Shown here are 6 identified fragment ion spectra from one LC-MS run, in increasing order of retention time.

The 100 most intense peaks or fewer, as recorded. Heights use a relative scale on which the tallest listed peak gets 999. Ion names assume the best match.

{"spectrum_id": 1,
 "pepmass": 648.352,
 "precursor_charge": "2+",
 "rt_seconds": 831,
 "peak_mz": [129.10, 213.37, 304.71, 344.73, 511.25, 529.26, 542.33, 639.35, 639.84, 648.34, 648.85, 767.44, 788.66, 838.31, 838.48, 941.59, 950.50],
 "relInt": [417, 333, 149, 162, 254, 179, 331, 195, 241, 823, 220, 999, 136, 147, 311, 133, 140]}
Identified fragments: y(5)+ = 542.33 | y(7)+ = 767.44 | y(8)+ = 838.48 | b(5)+ = 529.26 | b(9)+ = 950.50 | y(1)-H2O+ = 129.10 | b(5)-H2O+ = 511.25 | prec-H2O++ = 639.35 | prec-NH3++ = 639.84
Possible peptides:
1. EAEKAPQPVQAK (strong)

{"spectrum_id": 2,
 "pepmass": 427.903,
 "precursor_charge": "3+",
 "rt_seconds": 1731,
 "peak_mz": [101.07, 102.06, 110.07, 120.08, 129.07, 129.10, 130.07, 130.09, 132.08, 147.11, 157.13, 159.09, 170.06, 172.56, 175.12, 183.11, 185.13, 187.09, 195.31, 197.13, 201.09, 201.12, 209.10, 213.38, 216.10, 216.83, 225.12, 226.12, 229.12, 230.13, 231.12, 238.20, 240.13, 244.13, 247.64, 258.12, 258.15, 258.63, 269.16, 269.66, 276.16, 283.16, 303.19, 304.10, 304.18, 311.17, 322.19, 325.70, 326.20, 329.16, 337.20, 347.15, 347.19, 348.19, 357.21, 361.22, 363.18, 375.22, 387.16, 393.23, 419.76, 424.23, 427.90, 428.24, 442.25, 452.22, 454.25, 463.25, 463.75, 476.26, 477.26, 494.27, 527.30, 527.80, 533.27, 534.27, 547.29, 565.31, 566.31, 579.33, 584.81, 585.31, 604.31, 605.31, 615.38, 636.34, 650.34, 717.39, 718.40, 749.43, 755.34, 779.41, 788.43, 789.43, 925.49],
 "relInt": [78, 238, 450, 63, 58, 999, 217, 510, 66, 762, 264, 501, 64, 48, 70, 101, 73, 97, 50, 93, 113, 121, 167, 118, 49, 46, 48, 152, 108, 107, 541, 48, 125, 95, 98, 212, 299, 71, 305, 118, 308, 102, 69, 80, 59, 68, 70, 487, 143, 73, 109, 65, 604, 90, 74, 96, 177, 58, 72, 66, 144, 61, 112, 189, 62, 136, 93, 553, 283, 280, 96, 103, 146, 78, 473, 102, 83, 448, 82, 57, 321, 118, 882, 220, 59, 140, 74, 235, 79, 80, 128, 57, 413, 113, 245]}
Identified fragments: y(1)+ = 147.11 | y(2)+ = 276.16 | y(3)+ = 347.19 | y(4)+ = 533.27 | y(5)+ = 604.31 | y(6)+ = 717.39 | y(7)+ = 788.43 | y(8)+ = 925.49 | y(8)++ = 463.25 | y(9)++ = 527.30 | y(10)++ = 584.81 | b(2)+ = 229.12 | b(3)+ = 357.21 | b(4)+ = 494.27 | b(4)++ = 247.64 | b(5)+ = 565.31 | b(5)++ = 283.16 | b(7)+ = 749.43 | b(7)++ = 375.22 | y(1)-H2O+ = 129.10 | y(1)-NH3+ = 130.09 | y(2)-H2O+ = 258.15 | y(8)-H2O++ = 454.25 | b(4)-H2O+ = 476.26 | b(5)-H2O+ = 547.29 | a(2)+ = 201.12 | prec+++ = 427.90 | internal AI-CO = 157.13 | internal AI = 185.13 | internal AE = 201.09 | internal HA = 209.10 | internal AW-CO = 230.13 | internal DK = 244.13 | internal AW = 258.12 | internal HAI = 322.19 | internal AWA = 329.16 | internal KHA = 337.20 | internal WAE = 387.16 | internal HAIA = 393.23 | internal DKHA = 452.22 | E immonium = 102.06 | H immonium = 110.07 | W immonium = 159.09 | y(3)+ iso1 = 348.19 | y(8)++ iso1 = 463.75 | b(4)-H2O+ iso1 = 477.26 | y(9)++ iso1 = 527.80 | y(4)+ iso1 = 534.27 | b(5)+ iso1 = 566.31 | y(10)++ iso1 = 585.31 | y(5)+ iso1 = 605.31 | y(6)+ iso1 = 718.40 | y(7)+ iso1 = 789.43
Possible peptides:
1. LDKHAIAWAEK (very strong)

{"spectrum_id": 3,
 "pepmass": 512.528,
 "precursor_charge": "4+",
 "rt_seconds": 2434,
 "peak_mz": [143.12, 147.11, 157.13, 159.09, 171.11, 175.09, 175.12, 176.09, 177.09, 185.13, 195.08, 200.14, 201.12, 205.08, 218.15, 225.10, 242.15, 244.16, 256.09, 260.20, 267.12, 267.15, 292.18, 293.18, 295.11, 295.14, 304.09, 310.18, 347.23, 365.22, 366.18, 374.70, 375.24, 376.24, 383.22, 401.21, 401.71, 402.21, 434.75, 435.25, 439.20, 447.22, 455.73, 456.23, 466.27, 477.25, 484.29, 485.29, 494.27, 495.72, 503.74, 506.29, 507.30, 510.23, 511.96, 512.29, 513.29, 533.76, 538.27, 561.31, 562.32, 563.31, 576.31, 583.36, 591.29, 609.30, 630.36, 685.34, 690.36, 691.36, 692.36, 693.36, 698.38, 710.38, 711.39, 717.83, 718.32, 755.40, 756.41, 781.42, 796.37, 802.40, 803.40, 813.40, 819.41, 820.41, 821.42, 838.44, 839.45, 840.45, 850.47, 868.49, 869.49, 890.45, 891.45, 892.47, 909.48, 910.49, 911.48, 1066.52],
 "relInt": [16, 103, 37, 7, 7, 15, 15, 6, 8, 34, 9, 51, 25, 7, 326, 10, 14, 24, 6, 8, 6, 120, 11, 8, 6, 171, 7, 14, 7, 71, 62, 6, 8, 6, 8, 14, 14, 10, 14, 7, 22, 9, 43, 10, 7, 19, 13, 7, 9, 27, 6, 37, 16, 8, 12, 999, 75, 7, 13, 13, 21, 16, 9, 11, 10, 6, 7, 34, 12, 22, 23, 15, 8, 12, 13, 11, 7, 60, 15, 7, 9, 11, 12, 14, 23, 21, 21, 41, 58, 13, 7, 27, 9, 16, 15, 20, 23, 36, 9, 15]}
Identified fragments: y(1)+ = 147.11 | y(3)+ = 347.23 | y(4)+ = 484.29 | y(5)+ = 583.36 | y(5)++ = 292.18 | y(6)+ = 698.38 | y(7)+ = 755.40 | y(8)+ = 868.49 | y(8)++ = 434.75 | b(5)+ = 630.36 | b(9)+ = 1066.52 | b(9)++ = 533.76 | y(4)-H2O+ = 466.27 | y(8)-H2O+ = 850.47 | y(11)-H2O++ = 561.31 | b(7)-H2O+ = 890.45 | b(16)-H2O++ = 892.47 | y(8)++ iso1 = 435.25 | y(4)+ iso1 = 485.29 | y(7)+ iso1 = 756.41 | y(8)+ iso1 = 869.49 | b(7)-H2O+ iso1 = 891.45
Possible peptides:
1. KMKEIYDTGIIGDVHTVK (very strong)
Probable second peptide in the scan: IAGAGFPVYK (2+), giving b(2)+ = 185.13 | b(3)+ = 242.15 | y(2)+ = 310.18 | y(4)+ = 506.29 | y(7)+ = 781.42 | y(8)+ = 838.44 | y(9)+ = 909.48

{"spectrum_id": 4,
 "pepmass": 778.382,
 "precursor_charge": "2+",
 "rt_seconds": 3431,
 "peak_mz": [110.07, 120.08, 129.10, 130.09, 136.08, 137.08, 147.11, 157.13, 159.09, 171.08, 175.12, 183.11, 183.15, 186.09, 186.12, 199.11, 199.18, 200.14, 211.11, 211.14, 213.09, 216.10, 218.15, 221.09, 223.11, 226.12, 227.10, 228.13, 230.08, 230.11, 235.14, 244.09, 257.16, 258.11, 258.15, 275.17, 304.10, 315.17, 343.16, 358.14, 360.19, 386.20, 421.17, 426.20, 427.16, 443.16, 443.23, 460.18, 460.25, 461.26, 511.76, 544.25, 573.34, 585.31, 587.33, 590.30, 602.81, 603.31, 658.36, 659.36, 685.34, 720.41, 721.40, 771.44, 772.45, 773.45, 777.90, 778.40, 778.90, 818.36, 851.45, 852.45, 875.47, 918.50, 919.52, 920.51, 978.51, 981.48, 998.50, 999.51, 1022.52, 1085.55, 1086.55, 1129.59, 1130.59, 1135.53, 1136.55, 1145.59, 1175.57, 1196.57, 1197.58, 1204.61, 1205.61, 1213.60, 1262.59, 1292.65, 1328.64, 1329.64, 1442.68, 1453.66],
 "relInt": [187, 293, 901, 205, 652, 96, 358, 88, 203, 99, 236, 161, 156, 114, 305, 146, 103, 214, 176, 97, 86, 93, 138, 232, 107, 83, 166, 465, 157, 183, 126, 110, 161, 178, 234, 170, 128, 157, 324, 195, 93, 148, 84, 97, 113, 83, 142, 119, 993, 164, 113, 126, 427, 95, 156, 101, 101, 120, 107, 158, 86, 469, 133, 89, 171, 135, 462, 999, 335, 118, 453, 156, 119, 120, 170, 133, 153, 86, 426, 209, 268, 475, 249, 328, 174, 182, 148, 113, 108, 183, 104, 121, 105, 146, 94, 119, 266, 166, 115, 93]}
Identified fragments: y(1)+ = 147.11 | y(2)+ = 275.17 | y(4)+ = 460.25 | y(5)+ = 573.34 | y(6)+ = 720.41 | y(7)+ = 851.45 | y(9)+ = 1085.55 | y(10)+ = 1213.60 | y(11)+ = 1328.64 | y(12)+ = 1442.68 | b(2)+ = 228.13 | b(3)+ = 343.16 | y(1)-H2O+ = 129.10 | y(1)-NH3+ = 130.09 | y(2)-H2O+ = 257.16 | y(2)-NH3+ = 258.15 | y(3)-NH3+ = 386.20 | y(4)-NH3+ = 443.23 | y(8)-NH3+ = 981.48 | y(10)-NH3+ = 1196.57 | b(2)-NH3+ = 211.11 | b(10)-H2O+ = 1135.53 | a(2)+ = 200.14 | a(3)+ = 315.17 | internal NDQ = 358.14 | F immonium = 120.08 | y(4)+ iso1 = 461.26 | y(7)+ iso1 = 852.45 | y(9)+ iso1 = 1086.55 | y(10)-NH3+ iso1 = 1197.58 | y(11)+ iso1 = 1329.64
Possible peptides:
1. INDQSFMFIGQQK (very strong)

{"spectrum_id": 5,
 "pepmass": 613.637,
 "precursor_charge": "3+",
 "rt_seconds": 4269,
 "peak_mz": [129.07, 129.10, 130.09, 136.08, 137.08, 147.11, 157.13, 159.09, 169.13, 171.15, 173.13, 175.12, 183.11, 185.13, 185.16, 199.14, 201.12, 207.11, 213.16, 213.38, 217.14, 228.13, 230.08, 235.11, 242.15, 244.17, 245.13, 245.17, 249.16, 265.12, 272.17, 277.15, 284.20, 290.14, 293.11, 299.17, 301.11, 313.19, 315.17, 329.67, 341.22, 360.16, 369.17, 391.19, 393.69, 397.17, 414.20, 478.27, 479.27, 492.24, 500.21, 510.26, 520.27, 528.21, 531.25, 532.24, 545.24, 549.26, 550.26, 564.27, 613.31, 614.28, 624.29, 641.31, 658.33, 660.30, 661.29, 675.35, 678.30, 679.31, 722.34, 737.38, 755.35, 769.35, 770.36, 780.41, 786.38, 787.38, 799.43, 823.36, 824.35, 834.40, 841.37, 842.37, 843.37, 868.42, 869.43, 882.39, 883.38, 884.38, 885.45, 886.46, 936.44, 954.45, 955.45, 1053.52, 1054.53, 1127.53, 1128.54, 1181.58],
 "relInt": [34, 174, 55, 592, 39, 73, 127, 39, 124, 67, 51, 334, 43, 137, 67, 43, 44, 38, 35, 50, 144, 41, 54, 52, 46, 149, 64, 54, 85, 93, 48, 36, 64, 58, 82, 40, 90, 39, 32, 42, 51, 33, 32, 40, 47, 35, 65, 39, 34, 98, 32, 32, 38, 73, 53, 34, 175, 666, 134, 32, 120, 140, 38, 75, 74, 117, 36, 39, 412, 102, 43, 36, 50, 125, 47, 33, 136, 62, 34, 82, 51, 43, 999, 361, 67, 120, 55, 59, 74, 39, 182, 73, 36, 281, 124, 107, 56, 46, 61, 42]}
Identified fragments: y(1)+ = 175.12 | y(2)+ = 290.14 | y(3)+ = 391.19 | y(4)+ = 492.24 | y(5)+ = 549.26 | y(6)+ = 678.30 | y(7)+ = 841.37 | y(8)+ = 954.45 | y(9)+ = 1053.52 | y(10)+ = 1181.58 | b(2)+ = 245.13 | b(3)+ = 360.16 | b(5)+ = 545.24 | b(6)+ = 658.33 | b(7)+ = 786.38 | b(8)+ = 885.45 | y(5)-H2O+ = 531.25 | y(5)-NH3+ = 532.24 | y(6)-H2O+ = 660.30 | y(7)-H2O+ = 823.36 | y(7)-NH3+ = 824.35 | y(8)-H2O+ = 936.44 | b(5)-NH3+ = 528.21 | b(7)-NH3+ = 769.35 | b(8)-NH3+ = 868.42 | a(2)+ = 217.14 | internal AL-CO = 157.13 | internal AL = 185.13 | internal VI-CO = 185.16 | internal VI = 213.16 | internal QV = 228.13 | internal DN = 230.08 | internal LQ = 242.15 | internal IY-CO = 249.16 | internal YE-CO = 265.12 | internal IY = 277.15 | internal YE = 293.11 | internal NAL = 299.17 | internal DNA = 301.11 | internal ALQ = 313.19 | internal LQV = 341.22 | internal DNAL = 414.20 | Y immonium = 136.08 | Y immonium iso1 = 137.08 | y(5)+ iso1 = 550.26 | y(6)-H2O+ iso1 = 661.29 | y(6)+ iso1 = 679.31 | b(7)-NH3+ iso1 = 770.36 | y(7)+ iso1 = 842.37 | y(7)+ iso2 = 843.37 | b(8)-NH3+ iso1 = 869.43 | b(8)+ iso1 = 886.46 | y(8)+ iso1 = 955.45 | y(9)+ iso1 = 1054.53
Possible peptides:
1. LMDNALQVIYEGTTDR (very strong)

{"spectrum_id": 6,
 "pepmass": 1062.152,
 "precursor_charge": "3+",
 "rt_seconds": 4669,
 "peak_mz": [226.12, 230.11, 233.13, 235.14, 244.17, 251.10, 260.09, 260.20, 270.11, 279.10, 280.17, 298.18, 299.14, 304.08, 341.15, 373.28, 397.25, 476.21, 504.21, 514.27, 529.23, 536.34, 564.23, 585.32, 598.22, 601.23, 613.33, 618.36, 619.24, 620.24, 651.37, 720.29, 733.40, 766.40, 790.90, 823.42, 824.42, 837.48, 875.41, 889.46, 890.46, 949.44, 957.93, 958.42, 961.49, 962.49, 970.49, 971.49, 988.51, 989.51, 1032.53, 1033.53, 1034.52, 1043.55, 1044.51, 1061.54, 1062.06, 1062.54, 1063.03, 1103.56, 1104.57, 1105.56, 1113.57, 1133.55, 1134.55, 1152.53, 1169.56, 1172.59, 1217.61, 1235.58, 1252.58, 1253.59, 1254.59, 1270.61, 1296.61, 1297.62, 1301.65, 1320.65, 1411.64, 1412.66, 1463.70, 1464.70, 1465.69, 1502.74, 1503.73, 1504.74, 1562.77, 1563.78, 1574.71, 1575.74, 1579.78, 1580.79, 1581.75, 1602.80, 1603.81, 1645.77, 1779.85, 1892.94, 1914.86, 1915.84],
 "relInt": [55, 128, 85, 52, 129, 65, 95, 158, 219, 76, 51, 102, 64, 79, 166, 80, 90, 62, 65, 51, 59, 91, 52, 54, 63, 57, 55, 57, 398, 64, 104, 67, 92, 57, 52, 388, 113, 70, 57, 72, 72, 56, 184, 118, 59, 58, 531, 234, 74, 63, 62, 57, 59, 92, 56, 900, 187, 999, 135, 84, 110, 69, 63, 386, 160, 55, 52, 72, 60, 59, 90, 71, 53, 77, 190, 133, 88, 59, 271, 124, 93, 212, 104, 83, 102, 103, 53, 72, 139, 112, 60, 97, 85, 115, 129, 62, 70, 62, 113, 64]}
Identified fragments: y(2)+ = 260.20 | y(3)+ = 373.28 | y(4)+ = 536.34 | y(5)+ = 651.37 | y(6)+ = 766.40 | y(7)+ = 823.42 | y(8)+ = 970.49 | y(9)+ = 1133.55 | y(10)+ = 1296.61 | y(11)+ = 1411.64 | y(12)+ = 1574.71 | y(16)+ = 1914.86 | y(16)++ = 957.93 | b(11)+ = 1169.56 | b(12)+ = 1270.61 | b(3)-H2O+ = 298.18 | b(4)-H2O+ = 397.25 | b(8)-NH3+ = 875.41 | b(11)-NH3+ = 1152.53 | b(12)-H2O+ = 1252.58 | internal PGD = 270.11 | internal PGDA = 341.15 | internal PGDAY = 504.21 | internal PGDAYD = 619.24 | internal PGDAYD iso1 = 620.24 | y(7)+ iso1 = 824.42 | y(16)++ iso1 = 958.42 | y(8)+ iso1 = 971.49 | y(9)+ iso1 = 1134.55 | b(12)-H2O+ iso1 = 1253.59 | b(12)-H2O+ iso2 = 1254.59 | y(10)+ iso1 = 1297.62 | y(11)+ iso1 = 1412.66
Possible peptides:
1. LTTVYANEGGYTPGDAYDYYFGDDYIIK (very strong)

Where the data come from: Species sampled: Maribacter sp. MAR_2009_72. Conditions of this sample: strain: MAR_2009_72 (DSM 29384); material: cells; medium: HaHa_100V with 0.3 g/L casamino acids; treatment: galactose; dose: 2 g/L; time: harvest at OD600 0.25. Enzyme: trypsin. Instrument used: Q Exactive HF. Fragmentation used: HCD.